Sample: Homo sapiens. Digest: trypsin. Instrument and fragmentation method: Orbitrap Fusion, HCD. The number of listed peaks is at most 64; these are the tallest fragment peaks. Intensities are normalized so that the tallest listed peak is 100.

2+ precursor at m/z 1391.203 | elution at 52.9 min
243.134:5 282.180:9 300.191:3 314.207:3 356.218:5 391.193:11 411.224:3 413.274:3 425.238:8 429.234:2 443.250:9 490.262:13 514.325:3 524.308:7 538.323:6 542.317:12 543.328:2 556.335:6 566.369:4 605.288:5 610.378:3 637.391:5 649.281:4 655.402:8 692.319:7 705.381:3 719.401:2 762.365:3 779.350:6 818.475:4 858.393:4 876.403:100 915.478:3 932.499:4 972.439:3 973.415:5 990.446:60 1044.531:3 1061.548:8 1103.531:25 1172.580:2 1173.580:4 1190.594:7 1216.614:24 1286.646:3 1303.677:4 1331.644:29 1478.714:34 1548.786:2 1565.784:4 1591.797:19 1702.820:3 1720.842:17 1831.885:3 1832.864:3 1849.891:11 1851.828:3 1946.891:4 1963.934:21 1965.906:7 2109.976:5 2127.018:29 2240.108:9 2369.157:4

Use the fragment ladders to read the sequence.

The precursor, m/z 1391.203 with charge state 2+, has neutral mass 2780.391 Da.

y series, read from the C-terminus, starting from water plus a proton (19.018):
y? 391.193: +372.175 = possibly W + W
y? 490.262: +99.069 = V
y? 605.288: +115.026 = D
y? 692.319: +87.031 = S
y? 779.350: +87.031 = S
y? 876.403: +97.053 = P
y? 990.446: +114.043 = N
y? 1103.531: +113.085 = L/I
y? 1216.614: +113.083 = L/I
y? 1331.644: +115.030 = D
y? 1478.714: +147.070 = F
y? 1591.797: +113.083 = L/I
y? 1720.842: +129.045 = E
y? 1849.891: +129.049 = E
y? 1963.934: +114.043 = N
Subtract the last y ion from the whole peptide (MH+): 817.46 = a gap, not read here

The b series goes from the N-terminus, and its starting value is a proton (1.007):
b? 300.191: +299.184 = a gap, not read here
b? 413.274: +113.083 = L/I
b? 542.317: +129.043 = E
b? 655.402: +113.085 = L/I
b? 818.475: +163.073 = Y
b? 932.499: +114.024 = N
b? 1061.548: +129.049 = E
b? 1190.594: +129.046 = E
b? 1303.677: +113.083 = L/I
b? 1565.784: +262.107 = a mass that would fit D + F

Reading, N- to C-terminus: [299.184 Da]LELYNEELFDLLNPSSDV[372.175 Da] (unresolved stretches are given as masses). L stands for leucine or isoleucine, which have the same mass.

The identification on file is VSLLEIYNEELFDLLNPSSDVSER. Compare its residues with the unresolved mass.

- VSL: calculated 299.185, observed 299.184
- SER: calculated 372.176, observed 372.175
Calculated mass 2780.376 Da; observed 2780.391 Da.

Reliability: 99%
Peaks accounted for: 391.193 y3; 490.262 y4; 605.288 y5; 692.319 y6; 779.350 y7; 876.403 y8; 990.446 y9; 1103.531 y10; 1216.614 y11; 1331.644 y12; 1478.714 y13; 1591.797 y14; 1720.842 y15; 1849.891 y16; 1963.934 y17; 300.191 b3; 413.274 b4; 542.317 b5; 655.402 b6; 818.475 b7; 932.499 b8; 1061.548 b9; 1190.594 b10; 1303.677 b11; 1565.784 b13; 858.393 y8-18; 972.439 y9-18; 973.415 y9-17; 1702.820 y15-18; 1831.885 y16-18; 1832.864 y16-17; 1946.891 y17-17; 2109.976 y18-17; 282.180 b3-18; 524.308 b5-18; 637.391 b6-18; 915.478 b8-17; 1044.531 b9-17; 1172.580 b10-18; 1173.580 b10-17; 1286.646 b11-17; 514.325 a5; 243.134 internal-LE; 314.207 internal-SLL; 356.218 internal-LLE; 443.250 internal-SLLE